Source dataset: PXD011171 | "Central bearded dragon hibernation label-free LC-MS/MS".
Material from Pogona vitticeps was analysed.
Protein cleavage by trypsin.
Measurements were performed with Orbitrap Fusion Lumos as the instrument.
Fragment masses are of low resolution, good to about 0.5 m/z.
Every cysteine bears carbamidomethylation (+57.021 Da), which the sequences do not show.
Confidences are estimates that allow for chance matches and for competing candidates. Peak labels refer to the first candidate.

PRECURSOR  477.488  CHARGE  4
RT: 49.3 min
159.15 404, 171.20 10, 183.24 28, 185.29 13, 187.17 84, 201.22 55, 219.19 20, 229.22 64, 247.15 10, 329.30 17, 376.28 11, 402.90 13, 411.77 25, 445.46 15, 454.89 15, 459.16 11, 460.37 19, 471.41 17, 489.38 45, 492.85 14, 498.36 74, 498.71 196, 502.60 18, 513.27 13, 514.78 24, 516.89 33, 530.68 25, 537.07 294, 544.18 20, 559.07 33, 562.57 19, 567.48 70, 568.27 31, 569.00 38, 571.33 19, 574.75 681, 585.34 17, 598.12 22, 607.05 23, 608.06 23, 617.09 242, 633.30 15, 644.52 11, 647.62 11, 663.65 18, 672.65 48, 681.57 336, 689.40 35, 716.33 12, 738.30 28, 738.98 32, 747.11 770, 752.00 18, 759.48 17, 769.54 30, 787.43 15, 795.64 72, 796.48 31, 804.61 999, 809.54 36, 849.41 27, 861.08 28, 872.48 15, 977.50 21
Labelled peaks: 689.40: y6 | 849.41: y7 | 977.50: y8 | 567.48: y9++ | 617.09: y10++ | 681.57: y11++ | 747.11: y12++ | 498.71: y12+++ | 804.61: y13++ | 537.07: y13+++ | 861.08: y14++ | 574.75: y14+++ | 187.17: b2 | 809.54: b14-H2O++ | 159.15: a2
Interpretation: SVLDMEVRKCISCGPR [0.99]
Modifications: only the fixed ones; Elemental formula: C77H135N25O25S3; Calculated monoisotopic mass: 1905.9223 Da; Explained intensity: 78%; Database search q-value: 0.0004; Protein match: Oxytocin-neurophysin 1 (OXT, A0A6J0VFB6); Protein positions: 32-47; Order taken from the database: S1-V2, I11-R16